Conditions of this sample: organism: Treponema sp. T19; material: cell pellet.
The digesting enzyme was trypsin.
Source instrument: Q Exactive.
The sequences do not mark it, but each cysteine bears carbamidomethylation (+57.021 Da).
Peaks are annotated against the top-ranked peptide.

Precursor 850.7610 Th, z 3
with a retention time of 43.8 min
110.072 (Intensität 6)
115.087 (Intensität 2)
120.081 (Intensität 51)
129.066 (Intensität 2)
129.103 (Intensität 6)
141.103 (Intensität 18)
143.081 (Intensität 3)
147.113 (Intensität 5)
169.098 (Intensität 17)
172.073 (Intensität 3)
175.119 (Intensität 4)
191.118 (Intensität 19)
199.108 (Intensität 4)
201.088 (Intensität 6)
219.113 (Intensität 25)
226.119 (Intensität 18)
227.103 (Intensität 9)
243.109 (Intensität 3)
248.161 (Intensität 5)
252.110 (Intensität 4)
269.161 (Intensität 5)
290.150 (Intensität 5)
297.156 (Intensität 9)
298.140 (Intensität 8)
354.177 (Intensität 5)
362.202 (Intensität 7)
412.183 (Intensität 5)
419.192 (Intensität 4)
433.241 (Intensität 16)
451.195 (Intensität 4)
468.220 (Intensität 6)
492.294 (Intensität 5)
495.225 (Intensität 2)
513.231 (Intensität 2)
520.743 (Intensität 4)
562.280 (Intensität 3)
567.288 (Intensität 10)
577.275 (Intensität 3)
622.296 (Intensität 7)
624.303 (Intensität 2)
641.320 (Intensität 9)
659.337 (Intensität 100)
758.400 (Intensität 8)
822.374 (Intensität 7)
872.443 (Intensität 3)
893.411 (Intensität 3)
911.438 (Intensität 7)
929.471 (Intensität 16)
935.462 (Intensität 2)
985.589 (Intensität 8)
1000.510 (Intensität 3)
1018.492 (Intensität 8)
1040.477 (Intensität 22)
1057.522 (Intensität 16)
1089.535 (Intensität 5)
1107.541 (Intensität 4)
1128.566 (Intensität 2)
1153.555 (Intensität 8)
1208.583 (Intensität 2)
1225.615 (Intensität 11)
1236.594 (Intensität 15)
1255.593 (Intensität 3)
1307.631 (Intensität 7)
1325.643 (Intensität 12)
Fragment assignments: 659.337 [y(6)], 120.081 [imm. F], 219.113 [b(2)], 1040.477 [b(9)], 191.118 [a(2)], 141.103 [internal AP-CO], 226.119 [internal PAG], 169.098 [internal AP], 433.241 [y(4)], 929.471 [y(9)], 1057.522 [y(11)], 1236.594 [b(11)-H2O], 1325.643 [b(12)], 1225.615 [y(13)], 297.156 [internal APAG], 227.103 [internal PE], 641.320 [y(6)-H2O], 758.400 [y(7)], 1153.555 [b(10)], 298.140 [internal PEA], 362.202 [y(3)], 911.438 [b(8)], 1307.631 [b(12)-H2O], 468.220 [internal PAGAGN], 201.088 [internal AE], 110.072 [imm. H], 129.103 [y(1)-H2O], 412.183 [internal PEAN], 147.113 [y(1)], 248.161 [y(2)], 290.150 [b(3)], 354.177 [internal PAGAG], 419.192 [b(4)], 520.743 [b(9)++], 199.108 [internal PE-CO], 252.110 [internal NH], 143.081 [internal AA], 243.109 [internal QN], 172.073 [internal GN], 872.443 [y(8)], 562.280 [y(5)], 1000.510 [y(10)], 129.066 [internal AG], 1208.583 [y(13)-NH3], 1128.566 [y(12)], 115.087 [internal AA-CO], 513.231 [internal PEANT]
Sequence: FAAELQNHEITAPAGAGNVPEANTK
Reliability: 99%
Formula: C110H172N32O38 | Calculated mass: 2549.2510 Da | Error: +4.0 ppm | Bonds covered: 19 of 24 | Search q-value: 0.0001 | Order taken from the database: F1-A2, L5-H8, T11-A12